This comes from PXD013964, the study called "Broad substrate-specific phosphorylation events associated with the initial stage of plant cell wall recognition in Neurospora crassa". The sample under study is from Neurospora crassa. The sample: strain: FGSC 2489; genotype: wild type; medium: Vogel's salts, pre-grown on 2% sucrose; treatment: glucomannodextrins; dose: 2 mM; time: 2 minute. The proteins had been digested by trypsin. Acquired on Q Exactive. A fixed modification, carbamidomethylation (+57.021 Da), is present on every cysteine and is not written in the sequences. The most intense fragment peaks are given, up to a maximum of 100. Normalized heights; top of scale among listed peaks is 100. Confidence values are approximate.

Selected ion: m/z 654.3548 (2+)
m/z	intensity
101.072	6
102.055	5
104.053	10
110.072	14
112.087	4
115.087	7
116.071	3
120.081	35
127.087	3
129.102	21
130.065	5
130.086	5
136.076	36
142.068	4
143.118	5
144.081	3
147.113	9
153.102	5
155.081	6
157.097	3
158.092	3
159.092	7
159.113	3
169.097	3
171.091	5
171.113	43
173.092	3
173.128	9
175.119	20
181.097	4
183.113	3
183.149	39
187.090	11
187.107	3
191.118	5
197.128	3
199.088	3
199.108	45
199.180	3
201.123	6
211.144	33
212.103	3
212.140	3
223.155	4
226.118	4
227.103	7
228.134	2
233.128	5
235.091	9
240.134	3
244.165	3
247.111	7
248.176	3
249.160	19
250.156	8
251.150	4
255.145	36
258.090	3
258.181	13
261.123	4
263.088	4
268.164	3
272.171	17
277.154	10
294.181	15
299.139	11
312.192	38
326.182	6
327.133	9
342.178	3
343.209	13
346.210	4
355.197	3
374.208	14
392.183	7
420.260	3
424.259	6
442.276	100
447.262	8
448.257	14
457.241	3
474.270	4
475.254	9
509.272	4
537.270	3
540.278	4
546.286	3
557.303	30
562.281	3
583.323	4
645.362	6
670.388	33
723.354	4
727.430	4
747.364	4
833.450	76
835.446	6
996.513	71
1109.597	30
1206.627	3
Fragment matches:
m/z 175.119: y1+
m/z 272.171: y2+
m/z 343.209: y3+
m/z 442.276: y4+
m/z 557.303: y5+
m/z 670.388: y6+
m/z 833.450: y7+
m/z 996.513: y8+
m/z 1109.597: y9+
m/z 199.108: b2+
m/z 312.192: b3+
m/z 475.254: b4+
m/z 158.092: y1-NH3+
m/z 255.145: y2-NH3+
m/z 326.182: y3-NH3+
m/z 540.278: y5-NH3+
m/z 181.097: b2-H2O+
m/z 294.181: b3-H2O+
m/z 457.241: b4-H2O+
m/z 171.113: a2+
m/z 447.262: a4+
m/z 169.097: AP internal
m/z 183.149: PL-CO internal
m/z 211.144: PL internal
m/z 249.160: LY-CO internal
m/z 268.164: VAP internal
m/z 277.154: LY internal
m/z 299.139: YY-CO internal
m/z 327.133: YY internal
m/z 374.208: PLY internal
m/z 392.183: YID internal
m/z 537.270: PLYY internal
m/z 112.087: immonium R-NH3
m/z 136.076: immonium Y
Best match: TPLYYIDVAPR
Match confidence: 99%
Error: +2.2 ppm
Backbone bonds with an ion: 9 of 10
From protein: Glycogen debranching enzyme (NCU00743, Q7SED5)
Residues: 129-139
Measured neutral mass: 1306.695 Da
Order not fixed by the main ion series: T1-P2